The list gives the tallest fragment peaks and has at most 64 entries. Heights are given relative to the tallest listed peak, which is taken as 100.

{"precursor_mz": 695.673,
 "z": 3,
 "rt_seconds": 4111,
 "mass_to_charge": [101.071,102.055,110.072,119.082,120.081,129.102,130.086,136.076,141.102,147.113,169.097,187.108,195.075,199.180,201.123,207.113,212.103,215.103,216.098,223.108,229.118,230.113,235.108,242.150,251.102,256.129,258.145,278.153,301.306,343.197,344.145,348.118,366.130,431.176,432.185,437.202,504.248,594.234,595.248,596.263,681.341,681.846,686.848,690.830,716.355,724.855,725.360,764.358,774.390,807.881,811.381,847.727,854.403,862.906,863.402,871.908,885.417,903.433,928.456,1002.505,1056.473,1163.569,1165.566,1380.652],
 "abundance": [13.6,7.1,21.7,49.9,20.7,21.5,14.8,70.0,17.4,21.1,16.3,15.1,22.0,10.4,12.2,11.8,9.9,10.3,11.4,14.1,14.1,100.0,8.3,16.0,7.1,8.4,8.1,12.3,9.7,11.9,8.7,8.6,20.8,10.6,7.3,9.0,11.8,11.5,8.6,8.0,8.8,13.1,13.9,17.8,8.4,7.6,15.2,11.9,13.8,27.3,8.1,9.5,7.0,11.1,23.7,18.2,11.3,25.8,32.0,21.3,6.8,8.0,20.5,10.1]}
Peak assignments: y1 147.11, y2 278.15, y4 504.25, y6 774.39, y7 903.43, y8 1002.51, y9 1165.57, y11 1380.65, y11++ 690.83, y12++ 764.36, y13++ 807.88, y14++ 871.91, y15++ 928.46, b2 230.11, b3 343.20, y1-H2O 129.10, y1-NH3 130.09, y7-H2O 885.42, y14-H2O++ 862.91, y14-NH3++ 863.40, b2-H2O 212.10, int VE-CO 201.12, int SF-CO 207.11, int QS 216.10, int VE 229.12, int SF 235.11, int QL 242.15, immonium Q 101.07, immonium E 102.06, immonium F 120.08, immonium Y 136.08
Potential peptides:
* TQLQSFSQYVENRPEMK	0.99
Theoretical neutral mass: 2083.9997 Da
Backbone bonds with an ion: 12 of 16
Protein: EH domain-binding protein 1 (Ehbp1, Q69ZW3)
Location: 1018-1034
Order taken from the database: T1-Q2, S7-Q8, N12-R13, P14-E15

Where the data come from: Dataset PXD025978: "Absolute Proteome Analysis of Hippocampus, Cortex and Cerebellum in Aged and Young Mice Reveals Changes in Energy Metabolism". The sample is from Mus musculus. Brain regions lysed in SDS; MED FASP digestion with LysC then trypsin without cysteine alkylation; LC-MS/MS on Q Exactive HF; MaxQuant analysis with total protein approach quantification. Experimental condition: strain: C57BL/10J; extract: SDS lysate, MED FASP LysC and trypsin digest. The digesting enzyme was trypsin. Fragmentation: HCD; instrument: Q Exactive HF.